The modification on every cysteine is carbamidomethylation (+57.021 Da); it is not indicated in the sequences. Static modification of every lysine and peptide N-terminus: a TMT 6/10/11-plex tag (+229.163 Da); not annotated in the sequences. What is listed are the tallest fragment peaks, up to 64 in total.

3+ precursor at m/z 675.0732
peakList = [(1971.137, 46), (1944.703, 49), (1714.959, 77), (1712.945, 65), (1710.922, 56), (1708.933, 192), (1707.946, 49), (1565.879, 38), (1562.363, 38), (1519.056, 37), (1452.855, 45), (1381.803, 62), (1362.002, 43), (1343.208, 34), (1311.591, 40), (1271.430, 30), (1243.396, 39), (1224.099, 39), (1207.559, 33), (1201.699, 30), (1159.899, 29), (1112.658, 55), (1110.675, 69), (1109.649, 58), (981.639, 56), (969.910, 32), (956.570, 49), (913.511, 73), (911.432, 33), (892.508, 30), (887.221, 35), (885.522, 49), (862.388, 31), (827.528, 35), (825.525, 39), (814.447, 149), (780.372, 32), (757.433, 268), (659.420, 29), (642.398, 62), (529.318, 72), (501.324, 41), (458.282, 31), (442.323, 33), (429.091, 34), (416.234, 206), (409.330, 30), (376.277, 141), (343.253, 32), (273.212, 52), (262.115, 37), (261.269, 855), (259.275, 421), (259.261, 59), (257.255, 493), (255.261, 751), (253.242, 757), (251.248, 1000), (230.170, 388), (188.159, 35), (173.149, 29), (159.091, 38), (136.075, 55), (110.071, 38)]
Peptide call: ADLLDGVETFKK
Confidence: almost certain, 99%
Also possible: none found
Molecular formula: C84[13C]12H158N17[15N]3O26 | Monoisotopic mass: 2022.1970 Da | Explained intensity: 21% | Cleavages seen: 8 of 11 | Neutral mass: 2022.198 Da | Order not fixed by the main ion series: A1-D2, T9-K11
Annotation: 230.170 (intact tag), 273.212 (a1), 376.277 (y1), 416.234 (b2), 501.324 (a3), 529.318 (b3), 642.398 (b4), 757.433 (b5), 814.447 (b6), 885.522 (a7), 913.511 (b7), 981.639 (y4), 1110.675 (y5), 1381.803 (y8)

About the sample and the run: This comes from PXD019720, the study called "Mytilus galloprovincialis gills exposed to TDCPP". The sample was sourced from Mytilus galloprovincialis. Proteins were proteolysed with trypsin. The instrument in this experiment was LTQ Orbitrap Elite.